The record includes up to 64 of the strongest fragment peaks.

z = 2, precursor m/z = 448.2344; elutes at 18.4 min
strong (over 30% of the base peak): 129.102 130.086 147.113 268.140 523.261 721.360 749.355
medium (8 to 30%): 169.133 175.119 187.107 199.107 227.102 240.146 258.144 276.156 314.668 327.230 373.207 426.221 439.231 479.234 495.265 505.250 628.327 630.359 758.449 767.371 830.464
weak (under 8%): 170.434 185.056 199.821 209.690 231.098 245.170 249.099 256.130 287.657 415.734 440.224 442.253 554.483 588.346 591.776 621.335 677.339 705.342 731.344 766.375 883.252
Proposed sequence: (-17.03)-QRPGTPEK [high, 95%]
Chemical formula: C38H62N12O13
Calculated mass: 894.4559 Da
Explained intensity: 76%
Measured neutral mass: 894.454 Da
Assignments: 129.102 [y1-H2O], 130.086 [y1-NH3], 147.113 [y1], 199.107 [int TP], 227.102 [int PE], 240.146 [a2], 256.130 [int PGT], 258.144 [y2-H2O], 268.140 [b2], 276.156 [y2], 314.668 [y6 2+], 373.207 [y3], 439.231 [prec-H2O 2+], 495.265 [a5], 505.250 [b5-H2O], 523.261 [b5], 628.327 [y6], 721.360 [a7], 731.344 [b7-H2O], 749.355 [b7]

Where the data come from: Species: Marchantia polymorpha. The enzyme used for digestion was trypsin. How were the spectra acquired? On Orbitrap Exploris 480, using HCD.